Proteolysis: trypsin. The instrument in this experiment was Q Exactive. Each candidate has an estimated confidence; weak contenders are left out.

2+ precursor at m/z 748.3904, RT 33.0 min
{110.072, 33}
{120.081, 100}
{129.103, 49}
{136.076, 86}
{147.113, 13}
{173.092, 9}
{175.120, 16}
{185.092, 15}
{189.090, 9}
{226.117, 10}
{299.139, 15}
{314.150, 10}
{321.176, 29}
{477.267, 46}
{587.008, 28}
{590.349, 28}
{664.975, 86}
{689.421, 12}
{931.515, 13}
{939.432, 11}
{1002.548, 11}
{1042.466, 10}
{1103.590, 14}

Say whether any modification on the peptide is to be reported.
None to report.

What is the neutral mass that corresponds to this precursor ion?
1494.766 Da = 2 × (m/z − 1.00728).

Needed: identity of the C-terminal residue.
It is lysine (K).

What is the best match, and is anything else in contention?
{"SGFTTANQVLGVSSK": "99%"}

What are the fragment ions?
imm. F at 120.081, y1-18 at 129.103, y5 at 477.267, y3 at 321.176, y6 at 590.349, y11 at 1103.590, y1 at 147.113, y9 at 931.515, y7 at 689.421, y10 at 1002.548, internal TA at 173.092

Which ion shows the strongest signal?
That peak, m/z 120.081, is imm. F: the immonium ion of phenylalanine.